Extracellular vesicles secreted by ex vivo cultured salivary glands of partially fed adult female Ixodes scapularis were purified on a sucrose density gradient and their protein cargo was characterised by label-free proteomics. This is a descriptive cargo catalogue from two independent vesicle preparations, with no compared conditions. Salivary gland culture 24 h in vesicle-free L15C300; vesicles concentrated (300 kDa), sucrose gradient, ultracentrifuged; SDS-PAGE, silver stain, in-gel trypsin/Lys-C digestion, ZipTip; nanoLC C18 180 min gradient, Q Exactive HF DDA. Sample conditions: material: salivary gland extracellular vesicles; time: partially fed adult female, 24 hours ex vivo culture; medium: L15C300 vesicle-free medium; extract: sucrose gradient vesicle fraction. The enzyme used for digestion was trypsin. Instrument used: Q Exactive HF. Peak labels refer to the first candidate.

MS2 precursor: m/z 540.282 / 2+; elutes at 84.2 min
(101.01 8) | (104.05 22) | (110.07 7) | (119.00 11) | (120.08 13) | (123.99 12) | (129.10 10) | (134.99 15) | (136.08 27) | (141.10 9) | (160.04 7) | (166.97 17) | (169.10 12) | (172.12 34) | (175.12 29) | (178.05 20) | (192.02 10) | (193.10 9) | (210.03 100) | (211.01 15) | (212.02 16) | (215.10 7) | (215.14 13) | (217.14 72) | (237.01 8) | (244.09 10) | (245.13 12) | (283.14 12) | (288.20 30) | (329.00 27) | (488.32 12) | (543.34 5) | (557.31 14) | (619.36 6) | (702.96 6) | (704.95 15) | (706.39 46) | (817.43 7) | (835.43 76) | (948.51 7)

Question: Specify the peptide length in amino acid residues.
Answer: The peptide is 9 residues long.

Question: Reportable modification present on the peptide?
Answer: No.

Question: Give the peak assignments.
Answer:
y1: 175.12
y4: 488.32
y5: 619.36
y6: 706.39
y7: 835.43
y8: 948.51
b2: 245.13
y7-18: 817.43
a2: 217.14
imm(M): 104.05

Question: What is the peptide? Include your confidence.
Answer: MLESMVLTR
ID confidence: 99%